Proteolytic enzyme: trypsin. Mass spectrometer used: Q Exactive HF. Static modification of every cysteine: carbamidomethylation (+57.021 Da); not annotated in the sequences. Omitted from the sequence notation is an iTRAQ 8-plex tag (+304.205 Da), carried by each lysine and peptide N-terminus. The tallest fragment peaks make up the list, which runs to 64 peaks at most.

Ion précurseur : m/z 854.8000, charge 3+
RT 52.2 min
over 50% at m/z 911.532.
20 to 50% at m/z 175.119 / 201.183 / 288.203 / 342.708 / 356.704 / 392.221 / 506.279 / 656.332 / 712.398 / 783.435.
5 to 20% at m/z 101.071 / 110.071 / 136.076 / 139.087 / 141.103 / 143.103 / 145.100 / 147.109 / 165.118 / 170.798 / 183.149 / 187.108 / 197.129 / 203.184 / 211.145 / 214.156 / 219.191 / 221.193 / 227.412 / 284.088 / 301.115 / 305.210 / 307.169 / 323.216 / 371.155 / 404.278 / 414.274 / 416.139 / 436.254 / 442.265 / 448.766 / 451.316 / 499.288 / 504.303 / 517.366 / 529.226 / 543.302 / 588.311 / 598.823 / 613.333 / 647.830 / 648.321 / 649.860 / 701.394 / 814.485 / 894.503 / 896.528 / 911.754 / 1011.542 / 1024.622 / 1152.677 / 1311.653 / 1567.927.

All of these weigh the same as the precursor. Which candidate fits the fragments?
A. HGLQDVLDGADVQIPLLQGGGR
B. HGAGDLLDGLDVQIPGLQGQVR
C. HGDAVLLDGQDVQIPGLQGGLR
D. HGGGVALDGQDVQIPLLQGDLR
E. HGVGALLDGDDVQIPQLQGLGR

Answer D: HGGGVALDGQDVQIPLLQGDLR. Count of matched b and y ions: 3 for A, 3 for B, 4 for C, 23 for D and 3 for E.

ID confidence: confident, 99%
Annotation: 175.119: y1; 288.203: y2; 588.311: y5; 701.394: y6; 814.485: y7; 911.532: y8; 1024.622: y9; 1152.677: y10; 442.265: b1; 499.288: b2; 613.333: b4; 307.169: b4^2; 712.398: b5; 356.704: b5^2; 783.435: b6; 392.221: b6^2; 896.528: b7; 448.766: b7^2; 1011.542: b8; 506.279: b8^2; 598.823: b10^2; 1311.653: b11; 656.332: b11^2; 894.503: y8-17; 504.303: y9-17^2; 647.830: b11-17^2; 414.274: a1; 183.149: int IP-28; 211.145: int IP; 301.115: int DGQ; 416.139: int DGQD; 101.071: immonium Q; 110.071: immonium H; 305.210: intact tag